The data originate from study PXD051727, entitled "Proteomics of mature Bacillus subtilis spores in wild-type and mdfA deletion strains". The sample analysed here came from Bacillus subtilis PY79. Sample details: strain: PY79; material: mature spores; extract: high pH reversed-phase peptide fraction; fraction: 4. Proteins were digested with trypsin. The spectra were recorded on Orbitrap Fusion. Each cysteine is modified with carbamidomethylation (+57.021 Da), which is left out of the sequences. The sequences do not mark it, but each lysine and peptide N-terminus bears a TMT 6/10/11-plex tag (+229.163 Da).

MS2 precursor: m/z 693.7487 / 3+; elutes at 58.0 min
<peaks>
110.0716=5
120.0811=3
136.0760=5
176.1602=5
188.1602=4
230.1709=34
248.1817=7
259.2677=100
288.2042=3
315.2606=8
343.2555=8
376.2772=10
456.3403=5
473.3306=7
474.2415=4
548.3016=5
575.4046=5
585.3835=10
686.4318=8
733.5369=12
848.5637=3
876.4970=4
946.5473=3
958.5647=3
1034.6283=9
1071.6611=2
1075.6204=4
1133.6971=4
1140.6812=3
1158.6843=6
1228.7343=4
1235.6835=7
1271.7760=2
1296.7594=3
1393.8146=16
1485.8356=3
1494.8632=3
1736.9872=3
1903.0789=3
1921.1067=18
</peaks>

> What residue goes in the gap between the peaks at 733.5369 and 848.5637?
The distance between the peaks is 115.0268, which fits the residue mass of aspartate (D), 115.0269.

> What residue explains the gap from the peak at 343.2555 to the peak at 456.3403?
That is a gap of 113.0848, so it matches leucine or isoleucine (L/I) (residue mass 113.0841).

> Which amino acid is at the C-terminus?
Lysine, symbol K.

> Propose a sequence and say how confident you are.
ILETPYVGEDKK 99%

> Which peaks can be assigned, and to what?
Imm-Y (136.0760); intact tag (230.1709); a1 (315.2606); b1 (343.2555); y1 (376.2772); b2 (456.3403); b3 (585.3835); b4 (686.4318); y2 (733.5369); y3 (848.5637); b6 (946.5473); y5 (1034.6283); y6 (1133.6971); y7 (1296.7594); y8 (1393.8146); y9 (1494.8632); y11 (1736.9872)

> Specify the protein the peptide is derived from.
Probable endonuclease 4 (nfo, P54476), residues 257 to 268.

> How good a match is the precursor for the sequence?
Expected m/z 693.7483; deviation +0.5 ppm.

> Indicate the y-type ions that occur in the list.
y1, y2, y3, y5, y6, y7, y8, y9 and y11.

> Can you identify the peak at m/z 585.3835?
Peak m/z 585.3835 -> b3: the first 3 residues (ILE), charge 1+.